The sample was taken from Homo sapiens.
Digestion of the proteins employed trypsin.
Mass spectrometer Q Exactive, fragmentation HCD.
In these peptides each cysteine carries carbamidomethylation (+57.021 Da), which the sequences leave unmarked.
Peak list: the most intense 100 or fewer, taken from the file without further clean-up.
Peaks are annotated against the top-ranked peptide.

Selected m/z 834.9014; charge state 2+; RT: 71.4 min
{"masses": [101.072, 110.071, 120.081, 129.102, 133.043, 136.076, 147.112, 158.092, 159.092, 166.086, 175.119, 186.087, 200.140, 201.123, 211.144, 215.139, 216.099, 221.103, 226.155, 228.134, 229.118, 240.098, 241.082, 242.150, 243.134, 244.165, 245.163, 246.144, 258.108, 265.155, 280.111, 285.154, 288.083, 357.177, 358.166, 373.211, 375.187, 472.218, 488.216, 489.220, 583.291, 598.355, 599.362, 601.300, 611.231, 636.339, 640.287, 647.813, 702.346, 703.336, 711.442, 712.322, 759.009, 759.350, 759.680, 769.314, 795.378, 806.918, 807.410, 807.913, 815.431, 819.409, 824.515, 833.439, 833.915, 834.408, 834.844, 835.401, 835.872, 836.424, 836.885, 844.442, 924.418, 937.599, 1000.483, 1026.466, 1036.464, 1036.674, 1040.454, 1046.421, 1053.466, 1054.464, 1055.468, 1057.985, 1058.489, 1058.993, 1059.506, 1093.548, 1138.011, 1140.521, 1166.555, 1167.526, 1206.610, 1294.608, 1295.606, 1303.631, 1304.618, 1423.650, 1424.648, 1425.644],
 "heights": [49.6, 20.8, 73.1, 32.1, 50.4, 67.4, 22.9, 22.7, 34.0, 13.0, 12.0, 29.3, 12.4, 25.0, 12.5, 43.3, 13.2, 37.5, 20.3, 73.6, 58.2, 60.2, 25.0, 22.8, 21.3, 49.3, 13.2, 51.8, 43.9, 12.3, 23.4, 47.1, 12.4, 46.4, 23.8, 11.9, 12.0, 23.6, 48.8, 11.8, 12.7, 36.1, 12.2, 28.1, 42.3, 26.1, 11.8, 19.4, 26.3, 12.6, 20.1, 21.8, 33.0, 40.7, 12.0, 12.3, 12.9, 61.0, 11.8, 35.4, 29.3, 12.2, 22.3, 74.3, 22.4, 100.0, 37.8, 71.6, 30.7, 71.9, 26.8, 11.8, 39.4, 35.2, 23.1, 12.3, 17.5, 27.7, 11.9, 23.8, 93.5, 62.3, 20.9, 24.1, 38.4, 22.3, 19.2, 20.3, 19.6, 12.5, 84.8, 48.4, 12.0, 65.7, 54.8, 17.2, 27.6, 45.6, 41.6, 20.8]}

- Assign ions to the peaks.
  246.144 y2 +QV, 375.187 y3 +E, 186.087 b2 +NA, 285.154 b3 +V, 795.378 b7, 924.418 b8 +E, 1053.466 b9 +E, 1166.555 b10 +L, 1294.608 b11 +Q, 647.813 b11(2+), 1423.650 b12 +E, 712.322 b12(2+), 228.134 y2-H2O, 229.118 y2-NH3, 357.177 y3-H2O, 358.166 y3-NH3, 703.336 b12-H2O(2+), 158.092 a2, 101.072 imm Q, 110.071 imm H, 1054.464 b9 13C, 1055.468 b9 13C2, 1295.606 b11 13C, 1424.648 b12 13C, 1425.644 b12 13C2

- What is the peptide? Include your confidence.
  NAVLEHMEELQEQV
Posterior probability: 0.99